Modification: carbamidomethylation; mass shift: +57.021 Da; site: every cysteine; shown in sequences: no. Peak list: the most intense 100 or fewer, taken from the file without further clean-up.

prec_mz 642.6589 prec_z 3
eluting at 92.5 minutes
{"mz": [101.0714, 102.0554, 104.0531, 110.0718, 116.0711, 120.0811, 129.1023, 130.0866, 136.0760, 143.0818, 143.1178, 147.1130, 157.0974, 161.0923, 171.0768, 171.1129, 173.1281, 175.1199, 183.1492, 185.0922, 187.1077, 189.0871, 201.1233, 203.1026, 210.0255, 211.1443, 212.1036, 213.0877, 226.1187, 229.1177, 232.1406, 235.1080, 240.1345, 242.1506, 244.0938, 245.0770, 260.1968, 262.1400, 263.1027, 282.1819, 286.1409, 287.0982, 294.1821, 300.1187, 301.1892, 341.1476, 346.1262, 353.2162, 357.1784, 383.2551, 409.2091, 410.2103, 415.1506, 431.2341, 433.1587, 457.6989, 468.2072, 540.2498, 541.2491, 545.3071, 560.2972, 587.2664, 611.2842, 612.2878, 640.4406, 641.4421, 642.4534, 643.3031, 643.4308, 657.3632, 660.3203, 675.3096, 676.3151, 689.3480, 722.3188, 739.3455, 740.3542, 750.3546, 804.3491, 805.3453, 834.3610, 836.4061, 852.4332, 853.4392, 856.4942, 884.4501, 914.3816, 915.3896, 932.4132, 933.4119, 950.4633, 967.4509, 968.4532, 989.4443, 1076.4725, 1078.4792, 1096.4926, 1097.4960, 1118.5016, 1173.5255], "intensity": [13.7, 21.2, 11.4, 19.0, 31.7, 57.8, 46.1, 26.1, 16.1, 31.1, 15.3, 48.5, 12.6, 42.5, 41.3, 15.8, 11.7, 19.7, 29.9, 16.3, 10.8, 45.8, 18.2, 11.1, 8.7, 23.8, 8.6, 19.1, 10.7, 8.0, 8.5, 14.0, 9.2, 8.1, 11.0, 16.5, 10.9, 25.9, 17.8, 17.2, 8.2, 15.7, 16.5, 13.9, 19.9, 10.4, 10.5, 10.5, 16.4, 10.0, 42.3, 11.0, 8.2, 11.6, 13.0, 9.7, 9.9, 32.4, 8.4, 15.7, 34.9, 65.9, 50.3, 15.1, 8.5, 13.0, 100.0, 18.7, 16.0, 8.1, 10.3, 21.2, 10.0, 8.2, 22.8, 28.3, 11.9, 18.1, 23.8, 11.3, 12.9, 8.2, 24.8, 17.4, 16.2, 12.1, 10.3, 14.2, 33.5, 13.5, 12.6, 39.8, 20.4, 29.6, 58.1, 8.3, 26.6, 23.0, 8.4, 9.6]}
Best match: VADGLPLAASVQEDEQAGR
Estimated probability: 90%
Modifications: none
Chemical formula: C80H132N24O31
Precursor error: +3.0 ppm
Backbone bonds with an ion: 9 of 18
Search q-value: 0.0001
Protein match: Vesicle-trafficking protein SEC22b (DPMN_148282, A0A9D4FBK0)
Protein positions: 10-28
Precursor neutral mass: 1924.955 Da
Residues whose order the peaks leave open: V1-A2, G4-A9, S10-V11, D14-E15, Q16-A17
Peaks accounted for: 101.0714: immonium Q | 102.0554: immonium E | 143.1178: a2+ | 171.1129: b2+ | 175.1199: y1+ | 232.1406: y2+ | 286.1409: b3+ | 431.2341: y4+ | 457.6989: y8-H2O++ | 675.3096: y6+ | 676.3151: y6+ isotope | 804.3491: y7+ | 805.3453: y7+ isotope | 914.3816: y8-H2O+ | 915.3896: y8-NH3+ | 932.4132: y8+ | 933.4119: y8+ isotope | 1118.5016: y10+

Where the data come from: Species: Dreissena rostriformis bugensis. Experimental condition: material: digestive gland. Peptides were generated by digestion with trypsin. MS instrument: Q Exactive HF-X.